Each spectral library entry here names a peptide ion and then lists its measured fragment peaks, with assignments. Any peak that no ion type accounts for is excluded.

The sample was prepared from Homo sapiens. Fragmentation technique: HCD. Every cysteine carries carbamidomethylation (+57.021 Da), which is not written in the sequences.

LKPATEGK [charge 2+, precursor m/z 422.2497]
129.102,87% [y1-H2O]|130.086,1% [y1-NH3]|147.113,1% [y1]|169.097,2% [PA internal]|204.134,6% [y2]|225.158,2% [b2-NH3]|242.186,12% [b2]|252.133,1% [PAT-H2O internal]|270.145,2% [PAT internal]|301.660,12% [y6++]
315.166,2% [y3-H2O]|333.176,3% [y3]|365.707,4% [y7++]|399.186,7% [PATE internal]|416.214,1% [y4-H2O]|434.223,8% [y4]|456.206,2% [PATEG internal]|505.261,5% [y5]|584.302,8% [y6-H2O]|602.313,100% [y6]
Estimated confidence: firm

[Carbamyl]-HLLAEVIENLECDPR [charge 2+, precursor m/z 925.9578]
153.077,11% [a1]|175.119,7% [y1]|181.072,25% [b1]|254.161,1% [y2-H2O]|255.145,5% [y2-NH3]|266.162,3% [a2]|272.172,100% [y2]|294.156,33% [b2]|314.172,1% [LAE internal]|370.172,1% [y3-NH3]
379.246,2% [a3]|407.240,9% [b3]|427.256,1% [LLAE internal]|478.277,5% [b4]|530.203,1% [y4-NH3]|547.231,2% [y4]|607.320,7% [b5]|676.273,2% [y5]|706.384,2% [b6]|789.358,1% [y6]
903.399,4% [y7]|1032.441,5% [y8]|1145.526,11% [y9]|1244.597,7% [y10]|1373.637,7% [y11]|1444.672,13% [y12]|1557.761,10% [y13]|1670.844,3% [y14]|1671.840,4% [y14 isotope]
Estimated confidence: firm

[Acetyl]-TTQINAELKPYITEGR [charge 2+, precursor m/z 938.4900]
136.076,9% [Imm-Y]|158.093,4% [y1-NH3]|175.120,10% [y1]|186.088,5% [NA internal]|212.103,6% [TQ-H2O internal]|227.102,8% [b2-H2O]|228.134,6% [IN internal]|230.114,12% [TQ internal]|232.141,10% [y2]|355.163,12% [b3-H2O]
373.172,40% [b3]|486.257,26% [b4]|671.344,12% [b6]|695.875,9% [y12++]|835.431,100% [y7]|929.988,10% [parent-NH3++]|963.530,23% [y8]|1076.622,9% [y9]|1205.671,10% [y10]|1276.689,9% [y11]
1390.754,22% [y12]|1503.811,8% [y13]
Estimated confidence: firm

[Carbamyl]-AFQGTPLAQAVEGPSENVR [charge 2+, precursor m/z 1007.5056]
120.080,21% [Imm-F]|158.092,4% [y1-NH3]|175.119,21% [y1]|183.149,4% [PL-CO internal]|186.088,7% [QG internal]|211.144,9% [PL internal]|256.130,7% [GTP internal]|262.119,16% [b2]|269.126,6% [QGT-H2O internal]|274.188,4% [y2]
276.134,20% [FQ internal]|282.181,8% [PLA internal]|287.136,7% [QGT internal]|333.157,7% [FQG internal]|388.232,7% [y3]|390.178,10% [b3]|410.240,14% [PLAQ internal]|447.198,22% [b4]|481.280,7% [PLAQA internal]|520.252,7% [a5]
530.239,6% [b5-H2O]|548.248,8% [b5]|580.348,7% [PLAQAV internal]|701.357,14% [y6]|758.379,47% [b7]|887.421,28% [y8]|986.491,21% [y9]|1057.529,27% [y10]|1168.574,5% [y11-NH3]|1185.583,24% [y11]
1256.620,26% [b12]|1369.725,8% [y13]|1466.758,100% [y14]|1624.826,15% [y16]
Estimated confidence: firm